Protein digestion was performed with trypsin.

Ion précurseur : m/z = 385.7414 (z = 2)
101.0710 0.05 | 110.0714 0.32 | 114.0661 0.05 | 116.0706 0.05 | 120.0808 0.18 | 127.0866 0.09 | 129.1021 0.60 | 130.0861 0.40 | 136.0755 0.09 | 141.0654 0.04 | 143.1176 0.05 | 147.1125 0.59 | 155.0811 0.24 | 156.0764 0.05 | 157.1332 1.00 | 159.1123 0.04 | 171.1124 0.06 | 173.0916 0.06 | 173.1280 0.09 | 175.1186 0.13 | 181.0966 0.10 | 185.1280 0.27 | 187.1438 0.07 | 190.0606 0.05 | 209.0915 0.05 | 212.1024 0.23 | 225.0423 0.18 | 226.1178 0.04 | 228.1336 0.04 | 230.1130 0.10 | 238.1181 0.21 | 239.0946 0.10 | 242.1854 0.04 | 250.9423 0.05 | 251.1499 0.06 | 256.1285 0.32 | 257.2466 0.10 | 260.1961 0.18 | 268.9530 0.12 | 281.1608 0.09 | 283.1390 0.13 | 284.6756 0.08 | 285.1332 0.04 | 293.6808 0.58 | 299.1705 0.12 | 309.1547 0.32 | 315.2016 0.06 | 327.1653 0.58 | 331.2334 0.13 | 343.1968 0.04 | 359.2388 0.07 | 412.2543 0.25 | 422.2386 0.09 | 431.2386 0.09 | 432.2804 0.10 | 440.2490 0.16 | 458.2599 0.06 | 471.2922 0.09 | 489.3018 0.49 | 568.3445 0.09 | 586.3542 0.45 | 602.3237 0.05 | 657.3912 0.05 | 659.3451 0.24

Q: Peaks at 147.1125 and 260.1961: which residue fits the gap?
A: The interval measures 113.0836 and matches leucine or isoleucine (L/I), residue mass 113.0841.

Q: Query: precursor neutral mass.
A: The neutral mass is 769.468 Da, from (m/z − 1.00728) × 2.

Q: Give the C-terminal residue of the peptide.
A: Lysine, i.e. K.

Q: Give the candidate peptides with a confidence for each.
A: LAPGTALK
Estimated confidence: 99%

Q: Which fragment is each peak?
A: 127.0866 is internal PG-CO | 129.1021 is y1-H2O | 130.0861 is y1-NH3 | 147.1125 is y1 | 155.0811 is internal PG | 157.1332 is a2 | 173.0916 is internal TA | 185.1280 is b2 | 212.1024 is internal GTA-H2O | 226.1178 is internal APG | 230.1130 is internal GTA | 238.1181 is internal PGT-H2O | 242.1854 is y2-H2O | 256.1285 is internal PGT | 260.1961 is y2 | 284.6756 is y6-H2O^2+ | 293.6808 is y6^2+ | 327.1653 is internal APGT | 331.2334 is y3 | 343.1968 is internal GTAL | 412.2543 is a5 | 422.2386 is b5-H2O | 432.2804 is y4 | 440.2490 is b5 | 471.2922 is y5-H2O | 489.3018 is y5 | 568.3445 is y6-H2O | 586.3542 is y6 | 657.3912 is y7